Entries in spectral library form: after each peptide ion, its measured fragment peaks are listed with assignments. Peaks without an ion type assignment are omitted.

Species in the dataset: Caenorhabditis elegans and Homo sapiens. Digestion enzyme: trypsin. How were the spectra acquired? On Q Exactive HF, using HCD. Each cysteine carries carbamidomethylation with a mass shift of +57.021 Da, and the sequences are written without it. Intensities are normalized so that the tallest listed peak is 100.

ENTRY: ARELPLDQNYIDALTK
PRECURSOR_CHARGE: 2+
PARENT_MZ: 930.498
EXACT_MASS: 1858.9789
      m/z    Int. %       ion
  129.103       100   y1-H2O+
  130.087        59   y1-NH3+
  136.076        67     imm Y
  147.113        92       y1+
  248.161        68       y2+
  432.282        32       y4+
  470.271        35       b4+
  519.270        23      b9++
  600.804        28     b10++
  795.441        47       b7+
  921.482        26 precursor-H2O++
 1037.532        23       b9+
 1200.591        25      b10+
 1313.675        18      b11+
 1428.696        48      b12+
 1499.736        22      b13+
Estimated confidence: 99%

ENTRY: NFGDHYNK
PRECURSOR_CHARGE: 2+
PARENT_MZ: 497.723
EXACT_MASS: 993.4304
      m/z    Int. %       ion
   84.081        45 imm K-NH3
   87.056        21       a1+
   88.040        37     imm D
  110.072        40     imm H
  120.081       100     imm F
  129.103        68   y1-H2O+
  130.087        37   y1-NH3+
  136.076        15     imm Y
  147.113        58       y1+
  234.124        74       a2+
  261.155        16       y2+
  262.119         7       b2+
  301.129         8   b3-H2O+
  310.114        30 internal-GDH
  424.220        12       y3+
  440.701        11      y7++
  473.176        10 internal-GDHY
  561.278        14       y4+
  733.330        22       y6+
Estimated confidence: 99%